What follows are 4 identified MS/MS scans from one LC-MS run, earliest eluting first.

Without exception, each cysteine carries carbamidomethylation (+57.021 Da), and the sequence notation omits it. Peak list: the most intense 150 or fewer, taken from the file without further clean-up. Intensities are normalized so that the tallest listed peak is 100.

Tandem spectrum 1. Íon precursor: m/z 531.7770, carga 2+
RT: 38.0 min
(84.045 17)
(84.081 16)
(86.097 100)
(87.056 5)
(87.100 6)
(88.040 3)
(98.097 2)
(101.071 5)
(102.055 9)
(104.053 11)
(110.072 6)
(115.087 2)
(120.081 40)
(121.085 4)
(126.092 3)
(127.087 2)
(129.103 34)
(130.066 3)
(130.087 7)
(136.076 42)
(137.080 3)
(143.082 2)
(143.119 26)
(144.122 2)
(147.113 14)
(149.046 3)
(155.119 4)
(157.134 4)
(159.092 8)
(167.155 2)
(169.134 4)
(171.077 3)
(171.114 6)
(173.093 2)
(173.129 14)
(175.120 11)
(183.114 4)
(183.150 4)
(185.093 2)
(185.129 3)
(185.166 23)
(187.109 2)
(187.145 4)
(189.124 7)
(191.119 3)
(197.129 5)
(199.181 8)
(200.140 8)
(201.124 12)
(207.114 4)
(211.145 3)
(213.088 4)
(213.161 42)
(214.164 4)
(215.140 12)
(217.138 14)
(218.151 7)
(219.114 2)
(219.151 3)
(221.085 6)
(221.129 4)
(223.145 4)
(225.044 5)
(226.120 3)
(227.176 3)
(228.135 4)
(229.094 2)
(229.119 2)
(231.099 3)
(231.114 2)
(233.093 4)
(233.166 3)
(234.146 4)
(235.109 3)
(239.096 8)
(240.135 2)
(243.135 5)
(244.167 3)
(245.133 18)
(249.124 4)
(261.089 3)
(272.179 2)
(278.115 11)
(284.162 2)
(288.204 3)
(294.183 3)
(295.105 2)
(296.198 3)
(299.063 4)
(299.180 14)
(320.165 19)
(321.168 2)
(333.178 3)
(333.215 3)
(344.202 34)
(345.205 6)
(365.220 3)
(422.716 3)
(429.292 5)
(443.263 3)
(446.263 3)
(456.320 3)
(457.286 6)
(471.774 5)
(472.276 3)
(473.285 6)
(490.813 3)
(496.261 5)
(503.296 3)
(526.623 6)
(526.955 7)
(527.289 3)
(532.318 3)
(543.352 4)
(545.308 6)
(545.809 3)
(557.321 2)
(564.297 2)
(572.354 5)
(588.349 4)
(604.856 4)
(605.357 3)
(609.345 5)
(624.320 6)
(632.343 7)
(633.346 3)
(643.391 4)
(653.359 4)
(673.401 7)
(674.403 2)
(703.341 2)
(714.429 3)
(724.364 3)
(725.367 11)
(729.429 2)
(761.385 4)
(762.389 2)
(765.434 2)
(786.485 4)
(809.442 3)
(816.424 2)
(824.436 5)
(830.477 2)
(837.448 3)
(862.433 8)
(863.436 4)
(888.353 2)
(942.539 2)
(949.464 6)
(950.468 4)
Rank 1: LSTEWLDAK [0.99]
Modified residues: none
Calculated mass: 1061.5393 Da
Share of listed intensity explained: 30%
Identified fragments: y1 147.11; y2 218.15; y3 333.18; y4 446.26; y5 632.34; y6 761.39; y7 862.43; y8 949.46; b2 201.12; y1-H2O 129.10; y1-NH3 130.09; y2-H2O 200.14; y7-H2O 2+ 422.72; b2-H2O 183.11; b3-H2O 284.16; a2 173.13; immonium E-H2O 84.05; immonium K-NH3 84.08; immonium L/I 86.10; immonium D 88.04; immonium E 102.06; immonium W 159.09; immonium L/I 13C 87.10; y5 13C 633.35; y6 13C 762.39; y7 13C 863.44; y8 13C 950.47

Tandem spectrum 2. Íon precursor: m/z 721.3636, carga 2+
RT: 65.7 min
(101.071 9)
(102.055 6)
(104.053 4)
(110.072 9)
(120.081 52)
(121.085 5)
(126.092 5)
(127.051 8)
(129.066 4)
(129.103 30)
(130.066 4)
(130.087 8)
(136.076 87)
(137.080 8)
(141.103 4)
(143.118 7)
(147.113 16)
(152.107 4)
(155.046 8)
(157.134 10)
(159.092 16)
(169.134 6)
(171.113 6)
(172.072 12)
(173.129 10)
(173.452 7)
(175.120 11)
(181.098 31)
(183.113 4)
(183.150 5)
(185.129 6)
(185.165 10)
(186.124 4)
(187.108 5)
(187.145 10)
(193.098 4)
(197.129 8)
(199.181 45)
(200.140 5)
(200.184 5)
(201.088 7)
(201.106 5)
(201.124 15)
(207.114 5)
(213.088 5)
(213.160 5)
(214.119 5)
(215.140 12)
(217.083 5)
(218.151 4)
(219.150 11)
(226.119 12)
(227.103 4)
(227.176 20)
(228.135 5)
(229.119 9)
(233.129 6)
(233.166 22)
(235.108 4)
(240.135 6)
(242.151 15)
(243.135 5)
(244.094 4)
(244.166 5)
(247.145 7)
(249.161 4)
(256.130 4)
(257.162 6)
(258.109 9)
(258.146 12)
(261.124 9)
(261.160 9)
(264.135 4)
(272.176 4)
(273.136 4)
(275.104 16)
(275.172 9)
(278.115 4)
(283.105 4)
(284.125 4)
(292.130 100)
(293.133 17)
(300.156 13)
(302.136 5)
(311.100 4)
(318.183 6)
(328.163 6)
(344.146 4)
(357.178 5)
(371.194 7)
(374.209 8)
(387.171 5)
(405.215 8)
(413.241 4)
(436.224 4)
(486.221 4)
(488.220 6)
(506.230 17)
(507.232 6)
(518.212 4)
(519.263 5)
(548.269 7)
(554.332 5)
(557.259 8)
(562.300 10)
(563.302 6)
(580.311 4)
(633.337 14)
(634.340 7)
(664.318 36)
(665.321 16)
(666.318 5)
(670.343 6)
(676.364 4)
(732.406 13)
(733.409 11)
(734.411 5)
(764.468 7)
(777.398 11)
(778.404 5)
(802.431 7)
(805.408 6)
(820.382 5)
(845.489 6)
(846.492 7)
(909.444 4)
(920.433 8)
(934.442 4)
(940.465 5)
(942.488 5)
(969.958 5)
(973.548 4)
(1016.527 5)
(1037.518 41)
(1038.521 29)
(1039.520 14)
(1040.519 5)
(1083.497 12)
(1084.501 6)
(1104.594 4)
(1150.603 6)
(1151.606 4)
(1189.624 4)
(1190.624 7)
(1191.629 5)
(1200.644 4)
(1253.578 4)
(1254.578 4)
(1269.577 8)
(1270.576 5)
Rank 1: YQIPYLPMSMAK [0.99]
Modified residues: none
Calculated mass: 1440.7145 Da
Share of listed intensity explained: 36%
Identified fragments: y1 147.11; y2 218.15; y4 436.22; y6 664.32; y7 777.40; y8 940.47; y9 1037.52; y9 2+ 519.26; y10 1150.60; b2 292.13; b3 405.22; y1-H2O 129.10; y1-NH3 130.09; y2-H2O 200.14; y2-NH3 201.12; b2-NH3 275.10; a2 264.14; int IPY 374.21; int PMSMA 518.21; immonium Q 101.07; immonium M 104.05; immonium Y 136.08; immonium Y 13C 137.08; b2 13C 293.13; y6 13C 665.32; y6 13C2 666.32; y7 13C 778.40; y9 13C 1038.52; y9 13C2 1039.52; y9 13C3 1040.52; y10 13C 1151.61

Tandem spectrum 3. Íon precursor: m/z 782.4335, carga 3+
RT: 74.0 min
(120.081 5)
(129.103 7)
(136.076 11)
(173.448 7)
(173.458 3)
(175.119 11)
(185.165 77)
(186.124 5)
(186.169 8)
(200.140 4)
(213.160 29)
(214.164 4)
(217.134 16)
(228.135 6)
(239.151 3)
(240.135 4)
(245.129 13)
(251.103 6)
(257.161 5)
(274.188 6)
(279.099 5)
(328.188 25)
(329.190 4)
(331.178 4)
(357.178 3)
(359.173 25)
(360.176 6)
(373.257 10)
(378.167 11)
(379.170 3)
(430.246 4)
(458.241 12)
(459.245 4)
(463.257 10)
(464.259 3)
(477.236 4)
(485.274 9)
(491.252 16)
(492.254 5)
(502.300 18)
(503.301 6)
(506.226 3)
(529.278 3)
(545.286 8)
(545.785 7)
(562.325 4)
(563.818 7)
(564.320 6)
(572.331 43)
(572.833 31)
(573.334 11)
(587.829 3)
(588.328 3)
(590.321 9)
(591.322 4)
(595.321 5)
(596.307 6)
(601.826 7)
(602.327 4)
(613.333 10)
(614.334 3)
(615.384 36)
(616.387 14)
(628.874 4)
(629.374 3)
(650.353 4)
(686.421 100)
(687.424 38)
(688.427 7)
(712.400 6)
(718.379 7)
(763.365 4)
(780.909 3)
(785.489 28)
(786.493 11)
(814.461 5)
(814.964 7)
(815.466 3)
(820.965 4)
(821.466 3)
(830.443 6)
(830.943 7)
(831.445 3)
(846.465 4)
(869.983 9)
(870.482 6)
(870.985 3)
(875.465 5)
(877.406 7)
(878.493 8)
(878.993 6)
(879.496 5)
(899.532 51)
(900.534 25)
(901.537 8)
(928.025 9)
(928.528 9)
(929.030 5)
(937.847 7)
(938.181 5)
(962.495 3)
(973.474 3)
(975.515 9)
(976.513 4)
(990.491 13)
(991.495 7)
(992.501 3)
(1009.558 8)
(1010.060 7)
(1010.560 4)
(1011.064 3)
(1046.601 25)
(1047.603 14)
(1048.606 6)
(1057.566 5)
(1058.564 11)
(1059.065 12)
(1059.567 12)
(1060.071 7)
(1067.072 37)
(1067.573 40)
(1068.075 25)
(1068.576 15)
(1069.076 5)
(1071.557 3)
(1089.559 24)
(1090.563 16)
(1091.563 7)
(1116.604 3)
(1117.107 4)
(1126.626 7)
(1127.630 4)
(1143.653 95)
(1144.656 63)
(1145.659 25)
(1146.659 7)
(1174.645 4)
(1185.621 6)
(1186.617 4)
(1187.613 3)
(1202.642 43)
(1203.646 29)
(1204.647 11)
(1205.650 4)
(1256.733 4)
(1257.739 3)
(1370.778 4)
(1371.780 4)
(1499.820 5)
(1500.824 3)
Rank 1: LVDYVQKENLPFNVALEVVR [0.99]
Modified residues: none
Calculated mass: 2344.2791 Da
Share of listed intensity explained: 91%
Identified fragments: y1 175.12; y2 274.19; y3 373.26; y4 502.30; y5 615.38; y6 686.42; y7 785.49; y8 899.53; y9 1046.60; y10 1143.65; y10 2+ 572.33; y11 1256.73; y11 2+ 628.87; y12 1370.78; y13 1499.82; y14 2+ 814.46; y15 2+ 878.49; y16 2+ 928.03; y17 2+ 1009.56; y18 2+ 1067.07; y19 2+ 1116.60; b2 213.16; b3 328.19; b4 491.25; b5 590.32; b6 718.38; b8 975.52; b9 1089.56; b9 2+ 545.29; b10 1202.64; b10 2+ 601.83; b11 2+ 650.35; b14 2+ 830.44; y2-NH3 257.16; y4-NH3 485.27; y10-NH3 1126.63; y10-NH3 2+ 563.82; y15-NH3 2+ 869.98; y18-NH3 2+ 1058.56; b9-H2O 1071.56; b10-NH3 1185.62; a2 185.17; a4 463.26; a5 562.33; a10 1174.65; int VQ-CO 200.14; int PF-CO 217.13; int VQ 228.14; int PF 245.13; int DY-CO 251.10; int DY 279.10; int ENL 357.18; int PFN 359.17; int VDY 378.17; int PFNV 458.24; int VDYV 477.24; int DYVQ 506.23; int PFNVA 529.28; immonium F 120.08; immonium Y 136.08; a2 13C 186.17; b2 13C 214.16; b3 13C 329.19; int PFN 13C 360.18; int VDY 13C 379.17; int PFNV 13C 459.25; a4 13C 464.26; b4 13C 492.25; y4 13C 503.30; b9 2+ 13C 545.79; y10-NH3 2+ 13C 564.32; y10 2+ 13C 572.83; y10 2+ 13C2 573.33; b5 13C 591.32; b10 2+ 13C 602.33; y5 13C 616.39; y11 2+ 13C 629.37; y6 13C 687.42; y6 13C2 688.43; y7 13C 786.49; y14 2+ 13C 814.96; y14 2+ 13C2 815.47; b14 2+ 13C 830.94; b14 2+ 13C2 831.45; y15-NH3 2+ 13C 870.48; y15-NH3 2+ 13C2 870.99; y15 2+ 13C 878.99; y15 2+ 13C2 879.50; y8 13C 900.53; y8 13C2 901.54; y16 2+ 13C 928.53; y16 2+ 13C2 929.03; b8 13C 976.51; y17 2+ 13C 1010.06; y17 2+ 13C2 1010.56; y17 2+ 13C3 1011.06; y9 13C 1047.60; y9 13C2 1048.61; y18-NH3 2+ 13C 1059.07; y18-NH3 2+ 13C2 1059.57; y18-NH3 2+ 13C3 1060.07; y18 2+ 13C 1067.57; y18 2+ 13C2 1068.08; y18 2+ 13C3 1068.58; b9 13C 1090.56; b9 13C2 1091.56; y19 2+ 13C 1117.11; y10-NH3 13C 1127.63; y10 13C 1144.66; y10 13C2 1145.66; y10 13C3 1146.66; b10-NH3 13C 1186.62; b10-NH3 13C2 1187.61; b10 13C 1203.65; b10 13C2 1204.65; b10 13C3 1205.65; y11 13C 1257.74; y12 13C 1371.78; y13 13C 1500.82

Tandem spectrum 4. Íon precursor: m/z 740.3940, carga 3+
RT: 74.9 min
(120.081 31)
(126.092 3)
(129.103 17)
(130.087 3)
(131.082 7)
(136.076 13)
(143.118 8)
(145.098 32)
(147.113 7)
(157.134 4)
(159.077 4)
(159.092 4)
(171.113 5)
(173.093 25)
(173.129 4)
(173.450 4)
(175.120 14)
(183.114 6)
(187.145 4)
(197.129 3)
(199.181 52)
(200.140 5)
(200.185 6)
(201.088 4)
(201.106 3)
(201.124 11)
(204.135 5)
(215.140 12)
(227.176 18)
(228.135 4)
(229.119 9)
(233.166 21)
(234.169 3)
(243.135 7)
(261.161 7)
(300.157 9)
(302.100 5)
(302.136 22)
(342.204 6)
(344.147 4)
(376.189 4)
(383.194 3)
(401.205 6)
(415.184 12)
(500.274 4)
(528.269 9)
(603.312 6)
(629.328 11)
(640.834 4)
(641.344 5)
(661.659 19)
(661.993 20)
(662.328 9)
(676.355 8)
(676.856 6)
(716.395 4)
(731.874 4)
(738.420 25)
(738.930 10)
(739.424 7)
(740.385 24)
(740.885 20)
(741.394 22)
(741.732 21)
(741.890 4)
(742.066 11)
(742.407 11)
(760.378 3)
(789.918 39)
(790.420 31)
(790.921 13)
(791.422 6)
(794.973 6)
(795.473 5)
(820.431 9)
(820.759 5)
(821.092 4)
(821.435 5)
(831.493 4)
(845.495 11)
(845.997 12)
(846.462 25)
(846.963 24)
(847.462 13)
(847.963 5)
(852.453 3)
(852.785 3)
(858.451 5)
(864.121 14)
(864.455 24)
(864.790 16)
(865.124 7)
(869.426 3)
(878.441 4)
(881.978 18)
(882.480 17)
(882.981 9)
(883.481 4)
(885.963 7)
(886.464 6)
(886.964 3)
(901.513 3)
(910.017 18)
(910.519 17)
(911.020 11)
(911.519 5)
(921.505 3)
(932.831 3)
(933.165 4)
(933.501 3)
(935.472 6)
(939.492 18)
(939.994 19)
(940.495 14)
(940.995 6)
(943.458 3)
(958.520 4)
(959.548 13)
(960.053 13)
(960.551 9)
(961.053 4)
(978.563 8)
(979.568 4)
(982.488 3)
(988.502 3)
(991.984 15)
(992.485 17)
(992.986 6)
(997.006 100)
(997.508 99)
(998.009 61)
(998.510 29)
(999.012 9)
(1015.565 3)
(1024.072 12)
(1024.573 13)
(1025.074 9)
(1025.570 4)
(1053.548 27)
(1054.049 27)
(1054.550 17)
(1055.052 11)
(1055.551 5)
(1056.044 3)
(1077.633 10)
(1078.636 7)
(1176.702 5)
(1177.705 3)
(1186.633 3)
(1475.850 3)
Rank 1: ILDDALVQAAALSDRYITDR [0.99]
Modified residues: none
Calculated mass: 2218.1594 Da
Share of listed intensity explained: 46%
Identified fragments: y1 175.12; y11 2+ 640.83; y12 2+ 676.36; y14 2+ 789.92; y15 2+ 846.46; y16 2+ 881.98; y17 2+ 939.49; y18 2+ 997.01; y19 2+ 1053.55; b2 227.18; b3 342.20; b5 528.27; b16 2+ 858.45; y13-NH3 2+ 731.87; b9-H2O 921.51; a2 199.18; a5 500.27; int DAL 300.16; int DDA 302.10; int LDD 344.15; int LDDA 415.18; immonium Y 136.08; a2 13C 200.19; y12 2+ 13C 676.86; y14 2+ 13C 790.42; y14 2+ 13C2 790.92; y14 2+ 13C3 791.42; y15 2+ 13C 846.96; y15 2+ 13C2 847.46; y15 2+ 13C3 847.96; y16 2+ 13C 882.48; y16 2+ 13C2 882.98; y16 2+ 13C3 883.48; y17 2+ 13C 939.99; y17 2+ 13C2 940.50; y17 2+ 13C3 941.00; y18 2+ 13C 997.51; y18 2+ 13C2 998.01; y18 2+ 13C3 998.51; y19 2+ 13C 1054.05; y19 2+ 13C2 1054.55; y19 2+ 13C3 1055.05

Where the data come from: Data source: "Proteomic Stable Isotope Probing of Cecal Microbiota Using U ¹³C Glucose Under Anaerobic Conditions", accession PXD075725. The sample: organism: mouse cecal microbiota; treatment: 100% U-13C glucose labelling; medium: deoxygenated M9 medium with 0.3 g/L sodium thioglycolate; setting: anaerobic incubation. Cleaved with trypsin. The mass spectrometer used was Orbitrap Fusion Lumos, with HCD as the fragmentation method.